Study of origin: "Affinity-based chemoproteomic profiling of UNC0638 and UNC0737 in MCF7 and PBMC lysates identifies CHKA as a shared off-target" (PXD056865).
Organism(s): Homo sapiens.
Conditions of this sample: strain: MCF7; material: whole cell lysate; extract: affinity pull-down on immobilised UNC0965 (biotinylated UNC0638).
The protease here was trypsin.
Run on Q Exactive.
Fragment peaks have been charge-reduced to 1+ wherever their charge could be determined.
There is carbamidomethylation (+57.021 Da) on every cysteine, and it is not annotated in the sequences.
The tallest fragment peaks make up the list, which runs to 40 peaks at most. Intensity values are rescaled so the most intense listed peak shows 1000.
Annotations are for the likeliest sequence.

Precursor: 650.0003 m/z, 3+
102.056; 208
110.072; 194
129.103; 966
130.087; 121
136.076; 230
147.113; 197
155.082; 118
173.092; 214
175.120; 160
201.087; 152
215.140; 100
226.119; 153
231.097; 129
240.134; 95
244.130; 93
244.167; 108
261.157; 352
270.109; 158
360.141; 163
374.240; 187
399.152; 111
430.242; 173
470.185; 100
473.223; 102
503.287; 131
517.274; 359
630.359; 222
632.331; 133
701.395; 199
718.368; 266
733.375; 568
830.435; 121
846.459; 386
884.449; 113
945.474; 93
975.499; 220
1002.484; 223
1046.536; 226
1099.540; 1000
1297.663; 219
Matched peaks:
y1-H2O: 129.103
y6: 733.375
y7: 846.459
y2: 261.157
y9: 1046.536
y8: 975.499
imm(E): 102.056
y1: 147.113
y3: 374.240
internal TEE: 360.141
y5: 632.331
y4: 503.287
y1-NH3: 130.087
b8-H2O: 884.449
internal ELTE: 473.223
y2-NH3: 244.130
Best hit: KAEKENTTAELTEEINK
Match probability: 0.99
Monoisotopic mass: 1946.9797 Da | Mass error: -0.3 ppm | Intensity explained: 46% | Taxon: Homo sapiens | Neutral mass: 1946.979 Da | Stretches of unproven order: K1-T8